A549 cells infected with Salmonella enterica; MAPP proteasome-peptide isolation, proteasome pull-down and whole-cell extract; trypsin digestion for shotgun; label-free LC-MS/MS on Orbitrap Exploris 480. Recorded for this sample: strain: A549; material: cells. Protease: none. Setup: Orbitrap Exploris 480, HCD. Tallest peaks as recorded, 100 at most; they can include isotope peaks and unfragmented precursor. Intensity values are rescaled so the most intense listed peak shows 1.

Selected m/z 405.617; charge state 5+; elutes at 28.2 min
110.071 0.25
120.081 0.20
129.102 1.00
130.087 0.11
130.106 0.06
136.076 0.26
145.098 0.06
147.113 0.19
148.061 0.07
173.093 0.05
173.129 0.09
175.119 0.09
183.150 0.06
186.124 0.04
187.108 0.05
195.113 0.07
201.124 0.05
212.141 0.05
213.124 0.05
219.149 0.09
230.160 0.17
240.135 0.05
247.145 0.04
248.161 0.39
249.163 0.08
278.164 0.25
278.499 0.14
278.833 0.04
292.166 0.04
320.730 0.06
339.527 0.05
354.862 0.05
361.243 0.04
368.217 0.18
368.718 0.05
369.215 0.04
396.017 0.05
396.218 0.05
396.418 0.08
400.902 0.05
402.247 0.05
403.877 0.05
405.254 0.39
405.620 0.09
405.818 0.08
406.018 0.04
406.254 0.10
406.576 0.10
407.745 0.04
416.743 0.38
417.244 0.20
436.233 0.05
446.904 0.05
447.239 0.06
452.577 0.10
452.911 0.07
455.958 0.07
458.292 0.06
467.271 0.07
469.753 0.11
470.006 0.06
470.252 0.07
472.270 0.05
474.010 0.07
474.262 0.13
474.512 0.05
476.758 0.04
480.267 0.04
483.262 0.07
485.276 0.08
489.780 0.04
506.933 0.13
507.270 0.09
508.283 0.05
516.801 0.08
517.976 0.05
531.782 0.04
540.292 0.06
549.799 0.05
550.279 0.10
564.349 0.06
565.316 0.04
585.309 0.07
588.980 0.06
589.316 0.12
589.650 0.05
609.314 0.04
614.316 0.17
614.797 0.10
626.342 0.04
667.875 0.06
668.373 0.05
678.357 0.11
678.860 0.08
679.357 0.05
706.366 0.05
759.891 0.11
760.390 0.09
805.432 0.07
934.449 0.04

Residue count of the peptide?
15 residues long.

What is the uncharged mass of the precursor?
2023.049 Da, found by subtracting 1.00728 from the m/z and multiplying the difference by 5.

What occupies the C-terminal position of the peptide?
Arginine, i.e. R.

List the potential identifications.
- MKFVYKEEHPFEKRR (prob. 99%)

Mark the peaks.
| m/z | ion |
|---|---|
| 110.071 | imm. H |
| 120.081 | imm. F |
| 136.076 | imm. Y |
| 175.119 | y_1 |
| 230.160 | y_3²⁺ |
| 278.164 | y_6³⁺ |
| 278.499 | y_6³⁺ iso1 |
| 278.833 | y_6³⁺ iso2 |
| 368.217 | y_5²⁺ |
| 368.718 | y_5²⁺ iso1 |
| 405.620 | precursor⁵⁺ |
| 405.818 | precursor⁵⁺ iso1 |
| 406.018 | precursor⁵⁺ iso2 |
| 416.743 | y_6²⁺ |
| 417.244 | y_6²⁺ iso1 |
| 452.577 | y_10³⁺ |
| 452.911 | y_10³⁺ iso1 |
| 476.758 | y_7-NH3²⁺ |
| 485.276 | y_7²⁺ |
| 506.933 | y_11³⁺ |
| 507.270 | y_11³⁺ iso1 |
| 549.799 | y_8²⁺ |
| 588.980 | y_13³⁺ |
| 589.316 | y_13³⁺ iso1 |
| 589.650 | y_13³⁺ iso2 |
| 614.316 | y_9²⁺ |
| 678.357 | y_10²⁺ |
| 678.860 | y_10²⁺ iso1 |
| 679.357 | y_10²⁺ iso2 |
| 759.891 | y_11²⁺ |
| 760.390 | y_11²⁺ iso1 |